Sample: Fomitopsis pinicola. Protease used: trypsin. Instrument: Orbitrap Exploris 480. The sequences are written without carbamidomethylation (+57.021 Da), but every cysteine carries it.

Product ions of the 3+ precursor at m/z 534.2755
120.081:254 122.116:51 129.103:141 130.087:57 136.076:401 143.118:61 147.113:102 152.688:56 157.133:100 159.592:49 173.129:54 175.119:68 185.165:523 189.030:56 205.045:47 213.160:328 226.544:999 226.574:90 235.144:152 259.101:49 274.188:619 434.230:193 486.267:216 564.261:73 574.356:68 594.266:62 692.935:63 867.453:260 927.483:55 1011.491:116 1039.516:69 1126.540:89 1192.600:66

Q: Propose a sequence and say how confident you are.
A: IVVYDGSPFHPDVR
Certainty: 99%
Competing matches: none in contention

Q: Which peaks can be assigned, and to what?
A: 175.119 (y1); 274.188 (y2); 486.267 (y4); 867.453 (y7); 434.230 (y7^2); 1011.491 (y9); 1126.540 (y10); 213.160 (b2); 185.165 (a2); 594.266 (internal-PFHPD); 120.081 (F immonium); 136.076 (Y immonium)

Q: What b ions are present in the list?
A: b2.

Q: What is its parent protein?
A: Acetoacetate-CoA ligase (DAEQUDRAFT_755635, A0A165SD11, Daedalea quercina), residues 342 to 355 (other genes whose proteins hold it: 1).

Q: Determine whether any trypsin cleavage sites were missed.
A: No.

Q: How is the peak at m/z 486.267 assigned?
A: The peak at m/z 486.267 is assigned to y4, which represents the last 4 residues (PDVR), charge 1+.